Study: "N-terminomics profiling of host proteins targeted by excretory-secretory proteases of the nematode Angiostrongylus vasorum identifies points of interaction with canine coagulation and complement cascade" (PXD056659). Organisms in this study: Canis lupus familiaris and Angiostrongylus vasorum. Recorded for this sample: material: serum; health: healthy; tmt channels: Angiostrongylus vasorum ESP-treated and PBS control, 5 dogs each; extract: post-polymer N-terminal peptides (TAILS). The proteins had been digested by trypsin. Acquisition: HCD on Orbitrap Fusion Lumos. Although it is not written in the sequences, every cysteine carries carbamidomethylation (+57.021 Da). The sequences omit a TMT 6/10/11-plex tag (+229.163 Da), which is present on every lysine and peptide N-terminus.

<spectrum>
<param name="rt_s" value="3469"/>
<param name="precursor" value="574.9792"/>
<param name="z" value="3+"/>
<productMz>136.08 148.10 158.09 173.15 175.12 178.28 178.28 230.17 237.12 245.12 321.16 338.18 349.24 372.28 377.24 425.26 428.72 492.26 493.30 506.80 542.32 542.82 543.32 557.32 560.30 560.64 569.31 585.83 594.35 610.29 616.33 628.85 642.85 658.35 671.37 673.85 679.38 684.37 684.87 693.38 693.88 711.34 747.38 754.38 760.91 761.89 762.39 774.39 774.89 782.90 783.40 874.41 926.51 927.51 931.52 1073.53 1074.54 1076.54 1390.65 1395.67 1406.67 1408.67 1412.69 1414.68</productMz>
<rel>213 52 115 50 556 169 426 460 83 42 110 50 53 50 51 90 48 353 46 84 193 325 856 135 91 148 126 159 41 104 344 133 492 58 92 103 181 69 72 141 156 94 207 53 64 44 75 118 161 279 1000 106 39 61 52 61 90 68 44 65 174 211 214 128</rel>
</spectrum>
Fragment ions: 175.12 = y1 | 338.18 = y2 | 610.29 = y5 | 711.34 = y6 | 874.41 = y7 | 616.33 = y8++ | 673.85 = y9++ | 377.24 = b1 | 492.26 = b2 | 425.26 = b3++ | 506.80 = b4++ | 557.32 = b5++ | 585.83 = b6++ | 642.85 = b7++ | 693.38 = b8++ | 158.09 = y1-NH3 | 321.16 = y2-NH3 | 684.37 = b8-H2O++ | 349.24 = a1 | 136.08 = Y immonium | 230.17 = tag ion | 684.87 = b8-H2O++ M+1 | 693.88 = b8++ M+1
Shortlist:
- FDKYTGNTYR [0.99]
Modified residues: only the fixed ones | Chemical formula: C73[13C]8H121N17[15N]2O22 | Calculated monoisotopic mass: 1721.9143 Da | Share of listed intensity explained: 39% | Bond coverage: 9 of 9 | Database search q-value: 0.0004 | Precursor neutral mass: 1721.916 Da | Cleavage: one end was not made by the enzyme